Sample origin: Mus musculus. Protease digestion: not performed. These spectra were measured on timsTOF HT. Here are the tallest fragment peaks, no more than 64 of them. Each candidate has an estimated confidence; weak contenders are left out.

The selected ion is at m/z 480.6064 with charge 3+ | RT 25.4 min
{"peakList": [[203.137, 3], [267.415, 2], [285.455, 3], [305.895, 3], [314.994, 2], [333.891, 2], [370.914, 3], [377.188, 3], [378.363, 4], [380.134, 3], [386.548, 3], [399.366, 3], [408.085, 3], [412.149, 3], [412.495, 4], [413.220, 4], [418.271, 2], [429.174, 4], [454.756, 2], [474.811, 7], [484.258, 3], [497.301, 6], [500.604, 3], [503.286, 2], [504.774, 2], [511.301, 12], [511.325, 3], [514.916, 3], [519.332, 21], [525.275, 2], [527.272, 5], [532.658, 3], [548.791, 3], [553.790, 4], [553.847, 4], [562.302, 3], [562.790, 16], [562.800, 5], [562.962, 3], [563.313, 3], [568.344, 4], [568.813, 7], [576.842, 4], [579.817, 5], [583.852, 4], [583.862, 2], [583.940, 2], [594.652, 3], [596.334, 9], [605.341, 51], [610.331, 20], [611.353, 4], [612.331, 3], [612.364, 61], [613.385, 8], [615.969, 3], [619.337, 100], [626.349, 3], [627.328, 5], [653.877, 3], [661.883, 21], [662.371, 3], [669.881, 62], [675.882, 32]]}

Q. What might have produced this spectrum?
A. {"TDGEPRARLGALLA": "99%"}

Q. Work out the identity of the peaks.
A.
203.137 y2
519.332 y10^2+
527.272 b10^2+
553.790 b11-H2O^2+
562.790 b11^2+
583.852 y11^2+
610.331 b12-H2O^2+
612.364 y12^2+
619.337 b12^2+
669.881 y13^2+
675.882 b13^2+

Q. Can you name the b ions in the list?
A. b10, b11, b12 and b13.

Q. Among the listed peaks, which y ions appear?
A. y2, y10, y11, y12 and y13.

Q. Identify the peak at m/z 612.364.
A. The signal at m/z 612.364 corresponds to y12^2+, namely the last 12 residues (GEPRARLGALLA), charge 2+.